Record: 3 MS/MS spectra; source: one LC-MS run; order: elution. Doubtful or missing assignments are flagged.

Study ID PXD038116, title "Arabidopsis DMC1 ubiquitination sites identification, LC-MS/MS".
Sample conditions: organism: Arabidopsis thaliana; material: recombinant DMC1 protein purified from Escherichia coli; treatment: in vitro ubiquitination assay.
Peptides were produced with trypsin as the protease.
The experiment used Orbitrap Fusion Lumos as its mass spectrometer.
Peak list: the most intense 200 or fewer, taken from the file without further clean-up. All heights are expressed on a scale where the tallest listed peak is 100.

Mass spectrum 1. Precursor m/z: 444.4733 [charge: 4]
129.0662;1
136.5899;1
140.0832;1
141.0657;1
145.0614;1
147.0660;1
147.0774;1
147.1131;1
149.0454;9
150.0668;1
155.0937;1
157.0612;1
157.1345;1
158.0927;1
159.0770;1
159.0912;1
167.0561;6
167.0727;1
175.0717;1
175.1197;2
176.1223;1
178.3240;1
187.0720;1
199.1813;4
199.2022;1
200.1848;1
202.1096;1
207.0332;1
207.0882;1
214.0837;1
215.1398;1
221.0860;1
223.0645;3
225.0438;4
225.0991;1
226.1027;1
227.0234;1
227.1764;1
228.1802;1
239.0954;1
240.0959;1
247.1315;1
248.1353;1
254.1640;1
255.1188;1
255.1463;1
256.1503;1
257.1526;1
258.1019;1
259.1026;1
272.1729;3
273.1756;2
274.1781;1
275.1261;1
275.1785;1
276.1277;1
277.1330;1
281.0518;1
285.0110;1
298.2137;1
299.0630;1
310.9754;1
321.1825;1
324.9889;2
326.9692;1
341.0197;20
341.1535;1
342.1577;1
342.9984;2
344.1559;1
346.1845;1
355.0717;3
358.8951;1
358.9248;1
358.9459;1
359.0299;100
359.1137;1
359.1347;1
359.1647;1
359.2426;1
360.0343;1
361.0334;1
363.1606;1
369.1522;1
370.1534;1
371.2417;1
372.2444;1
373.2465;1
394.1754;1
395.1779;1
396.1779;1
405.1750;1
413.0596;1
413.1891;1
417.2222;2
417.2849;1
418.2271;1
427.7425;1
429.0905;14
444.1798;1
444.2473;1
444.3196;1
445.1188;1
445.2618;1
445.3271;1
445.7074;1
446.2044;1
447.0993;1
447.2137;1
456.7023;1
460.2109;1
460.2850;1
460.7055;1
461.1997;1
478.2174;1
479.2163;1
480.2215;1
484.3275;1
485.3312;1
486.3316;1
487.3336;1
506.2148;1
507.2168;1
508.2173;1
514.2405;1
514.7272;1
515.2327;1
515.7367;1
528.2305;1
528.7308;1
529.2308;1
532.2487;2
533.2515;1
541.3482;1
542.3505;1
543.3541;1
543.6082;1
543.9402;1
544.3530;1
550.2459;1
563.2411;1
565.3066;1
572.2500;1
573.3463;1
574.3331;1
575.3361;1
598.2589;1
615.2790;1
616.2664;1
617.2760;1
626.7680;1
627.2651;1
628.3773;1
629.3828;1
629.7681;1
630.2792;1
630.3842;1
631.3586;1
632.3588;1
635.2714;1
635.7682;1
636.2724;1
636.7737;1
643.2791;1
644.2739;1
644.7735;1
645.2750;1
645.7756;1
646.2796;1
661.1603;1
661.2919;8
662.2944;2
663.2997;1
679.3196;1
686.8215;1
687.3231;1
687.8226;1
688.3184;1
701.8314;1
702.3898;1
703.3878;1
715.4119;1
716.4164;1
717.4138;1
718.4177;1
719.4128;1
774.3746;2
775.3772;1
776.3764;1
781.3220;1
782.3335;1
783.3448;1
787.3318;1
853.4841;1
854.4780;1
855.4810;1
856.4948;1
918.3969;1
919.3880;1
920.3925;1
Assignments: nothing assigned
Peptide candidates: not identified

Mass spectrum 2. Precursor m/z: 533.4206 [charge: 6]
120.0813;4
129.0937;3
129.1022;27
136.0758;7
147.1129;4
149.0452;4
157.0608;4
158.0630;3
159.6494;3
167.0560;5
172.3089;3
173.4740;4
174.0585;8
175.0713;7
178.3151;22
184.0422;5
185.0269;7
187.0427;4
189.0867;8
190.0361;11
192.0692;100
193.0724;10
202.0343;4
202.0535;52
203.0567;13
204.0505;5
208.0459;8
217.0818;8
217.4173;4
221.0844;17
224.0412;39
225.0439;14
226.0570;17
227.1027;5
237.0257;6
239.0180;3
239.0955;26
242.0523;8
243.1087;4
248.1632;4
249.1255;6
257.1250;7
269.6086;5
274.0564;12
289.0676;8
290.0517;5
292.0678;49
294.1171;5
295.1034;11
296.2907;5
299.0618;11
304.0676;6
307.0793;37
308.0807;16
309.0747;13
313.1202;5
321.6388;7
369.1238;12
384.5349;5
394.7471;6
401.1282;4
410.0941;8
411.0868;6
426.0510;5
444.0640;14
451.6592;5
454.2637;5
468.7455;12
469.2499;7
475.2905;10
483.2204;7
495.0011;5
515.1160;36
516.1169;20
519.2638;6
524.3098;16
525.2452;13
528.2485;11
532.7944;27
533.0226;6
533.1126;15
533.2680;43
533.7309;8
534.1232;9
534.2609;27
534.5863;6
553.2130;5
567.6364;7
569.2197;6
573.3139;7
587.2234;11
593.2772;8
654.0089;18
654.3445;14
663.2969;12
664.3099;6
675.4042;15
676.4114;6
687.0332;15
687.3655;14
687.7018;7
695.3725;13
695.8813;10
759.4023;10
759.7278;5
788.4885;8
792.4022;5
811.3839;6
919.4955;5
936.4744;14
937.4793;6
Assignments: nothing assigned
Peptide candidates: no peptide assigned

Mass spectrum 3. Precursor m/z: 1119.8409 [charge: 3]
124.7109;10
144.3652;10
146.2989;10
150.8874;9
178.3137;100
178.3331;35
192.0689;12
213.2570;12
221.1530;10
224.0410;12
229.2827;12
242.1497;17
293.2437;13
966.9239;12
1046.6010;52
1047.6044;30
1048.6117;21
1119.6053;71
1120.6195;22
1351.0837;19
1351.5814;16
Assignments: nothing assigned
Peptide candidates: none found